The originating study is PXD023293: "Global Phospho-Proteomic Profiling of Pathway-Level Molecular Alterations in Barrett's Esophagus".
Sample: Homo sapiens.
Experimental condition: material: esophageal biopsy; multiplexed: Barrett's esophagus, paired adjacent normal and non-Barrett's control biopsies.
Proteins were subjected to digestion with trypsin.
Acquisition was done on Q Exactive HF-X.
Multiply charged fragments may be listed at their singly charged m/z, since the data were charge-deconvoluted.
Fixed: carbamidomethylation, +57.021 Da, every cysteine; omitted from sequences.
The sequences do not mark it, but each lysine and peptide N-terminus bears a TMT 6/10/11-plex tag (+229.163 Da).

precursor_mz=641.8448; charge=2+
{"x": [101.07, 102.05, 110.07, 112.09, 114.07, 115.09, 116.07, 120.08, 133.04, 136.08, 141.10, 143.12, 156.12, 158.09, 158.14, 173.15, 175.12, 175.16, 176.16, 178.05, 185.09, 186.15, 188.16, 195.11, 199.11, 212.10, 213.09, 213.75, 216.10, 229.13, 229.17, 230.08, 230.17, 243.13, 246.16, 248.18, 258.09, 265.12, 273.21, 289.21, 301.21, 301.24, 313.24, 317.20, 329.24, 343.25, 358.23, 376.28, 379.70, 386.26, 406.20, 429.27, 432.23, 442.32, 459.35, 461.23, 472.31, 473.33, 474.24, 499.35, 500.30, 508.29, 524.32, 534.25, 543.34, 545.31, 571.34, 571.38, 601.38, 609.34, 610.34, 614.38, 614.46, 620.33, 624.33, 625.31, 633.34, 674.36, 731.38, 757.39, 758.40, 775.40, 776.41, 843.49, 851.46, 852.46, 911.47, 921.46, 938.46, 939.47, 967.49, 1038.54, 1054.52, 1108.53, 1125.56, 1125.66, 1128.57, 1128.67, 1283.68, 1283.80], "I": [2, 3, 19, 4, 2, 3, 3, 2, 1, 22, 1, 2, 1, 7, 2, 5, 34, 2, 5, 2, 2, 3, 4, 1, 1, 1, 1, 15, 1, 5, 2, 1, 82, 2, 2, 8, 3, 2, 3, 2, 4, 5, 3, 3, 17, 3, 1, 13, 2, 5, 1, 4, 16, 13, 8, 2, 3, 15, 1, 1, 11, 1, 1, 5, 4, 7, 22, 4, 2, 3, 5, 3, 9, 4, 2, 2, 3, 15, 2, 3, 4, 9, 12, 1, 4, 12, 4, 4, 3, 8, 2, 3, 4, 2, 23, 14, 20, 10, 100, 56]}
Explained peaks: 102.05 [immonium E], 112.09 [immonium R-NH3], 136.08 [immonium Y], 158.09 [y1-NH3+], 175.12 [y1+], 229.13 [y2-NH3+], 230.17 [intact tag], 246.16 [y2+], 289.21 [a1+], 317.20 [b1+], 432.23 [b2+], 508.29 [y4+], 545.31 [b3+], 609.34 [y5+], 674.36 [b4+], 757.39 [b5-H2O+], 775.40 [b5+], 851.46 [y7+], 938.46 [b6+]
Possible identities:
1. SDLETYVAR - secure, 99%
Modifications: only the fixed ones | Mass error: -1.3 ppm | Explained intensity: 29% | Backbone bonds with an ion: 8 of 8 | From protein: Ciliary microtubule-associated protein 2 (CIMAP2, Q3ZCV2) | Protein positions: 219-227